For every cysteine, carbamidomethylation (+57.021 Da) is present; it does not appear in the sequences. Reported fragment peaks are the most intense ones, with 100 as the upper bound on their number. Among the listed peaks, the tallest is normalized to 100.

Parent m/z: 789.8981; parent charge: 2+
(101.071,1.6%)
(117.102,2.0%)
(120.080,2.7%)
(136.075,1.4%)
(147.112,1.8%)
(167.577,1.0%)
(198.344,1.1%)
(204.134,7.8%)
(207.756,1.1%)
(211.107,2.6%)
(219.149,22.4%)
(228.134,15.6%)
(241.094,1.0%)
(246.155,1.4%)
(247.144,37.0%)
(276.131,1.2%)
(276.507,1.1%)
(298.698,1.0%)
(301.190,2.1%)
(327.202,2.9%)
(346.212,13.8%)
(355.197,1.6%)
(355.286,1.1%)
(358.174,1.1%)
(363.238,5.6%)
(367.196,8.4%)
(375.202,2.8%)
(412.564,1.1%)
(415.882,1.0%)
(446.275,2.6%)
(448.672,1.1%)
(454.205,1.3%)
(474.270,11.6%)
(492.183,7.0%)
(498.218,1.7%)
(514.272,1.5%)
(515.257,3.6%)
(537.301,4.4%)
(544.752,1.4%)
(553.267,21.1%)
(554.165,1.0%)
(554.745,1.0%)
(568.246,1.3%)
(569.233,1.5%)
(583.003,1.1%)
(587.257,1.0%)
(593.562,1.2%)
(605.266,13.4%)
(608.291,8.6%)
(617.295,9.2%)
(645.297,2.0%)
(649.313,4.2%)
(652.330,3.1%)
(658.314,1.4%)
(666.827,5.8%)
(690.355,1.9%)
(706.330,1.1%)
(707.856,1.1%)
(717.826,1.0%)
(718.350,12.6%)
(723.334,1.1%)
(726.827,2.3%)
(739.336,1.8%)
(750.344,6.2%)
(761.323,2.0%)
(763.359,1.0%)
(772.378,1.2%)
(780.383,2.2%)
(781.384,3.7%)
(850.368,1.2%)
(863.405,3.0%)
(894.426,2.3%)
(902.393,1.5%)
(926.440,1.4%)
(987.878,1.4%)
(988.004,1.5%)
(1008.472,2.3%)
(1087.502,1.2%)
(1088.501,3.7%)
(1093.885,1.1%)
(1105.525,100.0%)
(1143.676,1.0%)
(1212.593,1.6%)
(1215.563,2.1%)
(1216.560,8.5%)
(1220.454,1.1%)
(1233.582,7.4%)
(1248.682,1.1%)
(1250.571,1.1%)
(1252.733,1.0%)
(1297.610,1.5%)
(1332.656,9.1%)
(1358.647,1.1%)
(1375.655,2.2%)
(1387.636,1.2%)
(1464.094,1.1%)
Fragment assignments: y1 +K (147.112); y2 +G (204.134); y3 +Y (367.196); y5 +GI (537.301); y6 +D (652.330); y7 +Q (780.383); y8 +N (894.426); y9 +N (1008.472); y10 +P (1105.525); y10(2+) (553.267); y11 +Q (1233.582); y11(2+) (617.295); y12 +V (1332.656); y12(2+) (666.827); b2 +FV (247.144); b3 +V (346.212); b4 +Q (474.270); b11 (1212.593); b12 +Y (1375.655); y7-NH3 (763.359); y10-NH3 (1088.501); y10-NH3(2+) (544.752); y11-H2O (1215.563); y11-NH3 (1216.560); y11-H2O(2+) (608.291); y12-NH3(2+) (658.314); y13-NH3(2+) (707.856); a2 (219.149); a4 (446.275); parent-NH3(2+) (781.384); VQ internal (228.134); VVQ internal (327.202); QPNN internal (454.205); PNNQD internal (569.233); immonium Q (101.071); immonium F (120.080); immonium Y (136.075)
Call: FVVQPNNQDGIYGK - very strong
Modifications: none
Backbone bonds with an ion: 11 of 13
Observed mass: 1577.782 Da
Order taken from the database: F1-V2, G10-I11

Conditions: Which fragmentation method? HCD. Origin: chemical peptide synthesis.